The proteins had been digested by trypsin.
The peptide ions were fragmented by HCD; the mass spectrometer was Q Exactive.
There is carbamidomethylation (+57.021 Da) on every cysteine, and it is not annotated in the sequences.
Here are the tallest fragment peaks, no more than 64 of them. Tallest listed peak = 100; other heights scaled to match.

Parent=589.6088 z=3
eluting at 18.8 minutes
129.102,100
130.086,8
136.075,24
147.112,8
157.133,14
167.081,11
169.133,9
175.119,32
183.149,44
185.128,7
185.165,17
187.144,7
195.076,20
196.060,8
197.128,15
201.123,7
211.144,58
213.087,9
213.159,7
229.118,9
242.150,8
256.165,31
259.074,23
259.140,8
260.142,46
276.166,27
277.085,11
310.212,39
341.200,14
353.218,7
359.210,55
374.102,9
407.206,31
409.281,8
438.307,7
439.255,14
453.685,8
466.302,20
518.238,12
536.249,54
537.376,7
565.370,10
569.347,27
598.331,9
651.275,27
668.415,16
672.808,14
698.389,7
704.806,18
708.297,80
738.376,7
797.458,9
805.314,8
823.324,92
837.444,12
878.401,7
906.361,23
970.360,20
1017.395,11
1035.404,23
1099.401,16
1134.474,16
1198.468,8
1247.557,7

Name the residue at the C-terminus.
It is arginine (R).

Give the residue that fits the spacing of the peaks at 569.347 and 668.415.
That is a gap of 99.068, so it matches valine (V) (residue mass 99.068).

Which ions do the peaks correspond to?
ion	m/z
y1	175.119
y2	276.166
y3	407.206
y4	536.249
y5	651.275
y6	708.297
y7	823.324
y8	970.360
y9	1099.401
y10	1198.468
y12++	704.806
b2	260.142
b3	359.210
b5	569.347
b6	668.415
b7	797.458
y2-NH3	259.140
y4-H2O	518.238
y7-H2O	805.314
y8-CH4SO	906.361
y9-CH4SO	1035.404
y10-CH4SO	1134.474
y11-CH4SO	1247.557
y12-CH4SO++	672.808
b3-H2O	341.200
internal VP-CO	169.133
internal PL-CO	183.149
internal LV-CO	185.165
internal VP	197.128
internal VE-CO	201.123
internal PL	211.144
internal LV	213.159
internal VE	229.118
internal EM(ox)-H2O	259.074
internal EM(ox)	277.085
internal VPL	310.212
internal VPLV	409.281
internal KVPL	438.307
internal PLVE	439.255

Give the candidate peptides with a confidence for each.
MKVPLVEM(ox)DGDEMTR
How sure: secure, 99%